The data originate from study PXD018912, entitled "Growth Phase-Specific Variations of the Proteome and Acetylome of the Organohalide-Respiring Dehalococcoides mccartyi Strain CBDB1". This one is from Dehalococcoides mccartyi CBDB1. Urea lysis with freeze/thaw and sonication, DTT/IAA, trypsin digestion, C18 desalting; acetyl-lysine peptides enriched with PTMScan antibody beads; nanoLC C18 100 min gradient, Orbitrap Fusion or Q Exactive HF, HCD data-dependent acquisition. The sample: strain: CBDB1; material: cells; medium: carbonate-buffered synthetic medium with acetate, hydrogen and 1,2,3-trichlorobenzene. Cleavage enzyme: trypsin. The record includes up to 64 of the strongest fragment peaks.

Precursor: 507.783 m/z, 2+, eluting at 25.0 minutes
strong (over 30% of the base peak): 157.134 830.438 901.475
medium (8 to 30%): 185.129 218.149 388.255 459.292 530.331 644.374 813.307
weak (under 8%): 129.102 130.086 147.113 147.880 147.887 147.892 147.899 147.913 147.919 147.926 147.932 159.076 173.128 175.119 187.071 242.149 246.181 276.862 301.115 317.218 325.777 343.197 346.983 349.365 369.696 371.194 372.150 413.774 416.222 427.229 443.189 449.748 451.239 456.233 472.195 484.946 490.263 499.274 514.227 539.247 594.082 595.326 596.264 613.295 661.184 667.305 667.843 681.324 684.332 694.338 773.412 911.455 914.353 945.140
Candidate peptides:
1. LAGENAAAVAK [0.99]
Molecular formula: C43H75N13O15
Calculated mass: 1013.5506 Da
Matched intensity: 71%
Bonds covered: 10 of 10
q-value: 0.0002
Source protein: Methyl-accepting transducer domain-containing protein (cbdbA728, A0A916P4J0)
Organism: Dehalococcoides mccartyi
Neutral mass: 1013.551 Da
Fragment assignments: 129.10 = y1-H2O | 130.09 = y1-NH3 | 147.11 = y1 | 157.13 = a2 | 159.08 = int(GE-CO) | 185.13 = b2 | 187.07 = int(GE) | 218.15 = y2 | 242.15 = b3 | 301.12 = int(GEN) | 317.22 = y3 | 343.20 = a4 | 371.19 = b4 | 372.15 = int(AGEN) | 388.26 = y4 | 451.24 = y10++ | 459.29 = y5 | 499.27 = precursor-NH3++ | 530.33 = y6 | 539.25 = b6-NH3 | 644.37 = y7 | 681.32 = b8-NH3 | 773.41 = y8 | 830.44 = y9 | 901.48 = y10